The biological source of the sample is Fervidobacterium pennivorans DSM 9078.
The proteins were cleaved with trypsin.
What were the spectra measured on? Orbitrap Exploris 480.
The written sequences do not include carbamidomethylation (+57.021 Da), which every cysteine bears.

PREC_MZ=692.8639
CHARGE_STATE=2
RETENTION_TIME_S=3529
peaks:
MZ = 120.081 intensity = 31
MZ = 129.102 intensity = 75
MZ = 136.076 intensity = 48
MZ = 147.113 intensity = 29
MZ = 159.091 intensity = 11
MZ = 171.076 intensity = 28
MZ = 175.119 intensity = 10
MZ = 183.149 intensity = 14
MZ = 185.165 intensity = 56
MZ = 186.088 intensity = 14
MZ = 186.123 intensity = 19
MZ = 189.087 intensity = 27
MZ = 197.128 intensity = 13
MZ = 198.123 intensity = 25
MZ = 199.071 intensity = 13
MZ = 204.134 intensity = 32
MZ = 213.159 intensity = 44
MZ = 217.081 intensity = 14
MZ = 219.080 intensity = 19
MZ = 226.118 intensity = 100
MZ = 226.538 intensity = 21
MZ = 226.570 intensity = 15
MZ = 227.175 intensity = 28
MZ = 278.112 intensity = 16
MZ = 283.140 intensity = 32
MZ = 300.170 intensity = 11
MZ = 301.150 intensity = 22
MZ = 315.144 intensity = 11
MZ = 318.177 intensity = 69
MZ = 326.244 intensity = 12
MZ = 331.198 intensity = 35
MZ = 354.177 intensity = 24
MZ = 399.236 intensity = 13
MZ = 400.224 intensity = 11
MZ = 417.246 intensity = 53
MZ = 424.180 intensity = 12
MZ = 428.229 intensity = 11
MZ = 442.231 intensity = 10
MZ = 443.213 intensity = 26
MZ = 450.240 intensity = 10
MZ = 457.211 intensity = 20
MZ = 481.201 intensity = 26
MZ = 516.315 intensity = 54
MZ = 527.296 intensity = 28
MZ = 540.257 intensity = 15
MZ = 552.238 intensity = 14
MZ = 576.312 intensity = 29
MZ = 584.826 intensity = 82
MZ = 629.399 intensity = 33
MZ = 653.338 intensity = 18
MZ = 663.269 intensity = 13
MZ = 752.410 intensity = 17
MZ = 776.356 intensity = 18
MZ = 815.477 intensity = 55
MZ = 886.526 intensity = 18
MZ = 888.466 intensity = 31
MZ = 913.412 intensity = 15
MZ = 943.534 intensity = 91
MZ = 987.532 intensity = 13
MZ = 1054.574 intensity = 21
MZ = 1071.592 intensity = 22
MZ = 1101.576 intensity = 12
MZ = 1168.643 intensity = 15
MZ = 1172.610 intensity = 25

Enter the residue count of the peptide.
It has 13 residues.

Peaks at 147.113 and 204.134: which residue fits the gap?
The spacing comes out at 57.021. That corresponds to glycine (G), residue mass 57.021.

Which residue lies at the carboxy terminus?
It is lysine (K).

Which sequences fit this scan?
ESPQGAWIVVNGK
Confidence in the match: 0.99
Other possibilities: none in contention

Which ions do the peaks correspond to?
ion	m/z
int(PQ)	226.12
y9+	943.53
y11++	584.83
y1-H2O+	129.10
y3+	318.18
int(IV-CO)	185.17
y7+	815.48
y5+	516.32
y4+	417.25
int(IV)	213.16
y6+	629.40
y2+	204.13
int(PQG)	283.14
y11-NH3++	576.31
y1+	147.11
a2+	189.09
b5-H2O+	481.20
int(PQ-CO)	198.12
int(PQGA)	354.18
y10+	1071.59
y3-NH3+	301.15
y10-NH3+	1054.57
y2-H2O+	186.12
int(PQGAWI)	653.34
int(PQGAW)	540.26
y11+	1168.64
b6-H2O+	552.24
b2+	217.08
int(QG)	186.09
b2-H2O+	199.07
y4-H2O+	399.24
b4-H2O+	424.18
y4-NH3+	400.22
int(GAWI)	428.23
int(WI)	300.17
immonium W	159.09
int(GAW)	315.14

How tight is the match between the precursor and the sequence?
Error in ppm: -1.0 (calculated m/z 692.8646).

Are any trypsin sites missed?
No missed sites.

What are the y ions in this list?
y1, y2, y3, y4, y5, y6, y7, y9, y10 and y11.

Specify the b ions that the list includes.
b2.